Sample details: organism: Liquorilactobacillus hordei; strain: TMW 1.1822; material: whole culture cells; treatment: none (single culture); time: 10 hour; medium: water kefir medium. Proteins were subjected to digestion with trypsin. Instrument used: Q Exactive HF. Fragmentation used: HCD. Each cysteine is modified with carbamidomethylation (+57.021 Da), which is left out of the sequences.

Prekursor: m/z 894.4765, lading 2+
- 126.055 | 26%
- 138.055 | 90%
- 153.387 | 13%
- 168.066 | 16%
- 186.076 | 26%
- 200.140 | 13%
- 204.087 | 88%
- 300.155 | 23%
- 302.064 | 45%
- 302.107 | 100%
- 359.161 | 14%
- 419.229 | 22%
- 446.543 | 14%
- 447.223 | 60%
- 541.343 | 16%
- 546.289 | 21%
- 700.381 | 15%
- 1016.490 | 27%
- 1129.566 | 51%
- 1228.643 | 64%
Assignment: IADFIVLDSNPLEDVK
Estimated confidence: 0.90
Could also be: none close
Modified residues: none | Elemental formula: C81H130N18O27 | Share of listed intensity explained: 35% | Bonds covered: 6 of 15 | Protein: Amidohydrolase (BSQ49_05870, A0A3S6QP13) | Residues: 363-378 | Taxon: Liquorilactobacillus hordei
Annotated peaks: b3 (300.155); a4 (419.229); b4 (447.223); y6 (700.381); y9 (1016.490); y10 (1129.566); y11 (1228.643)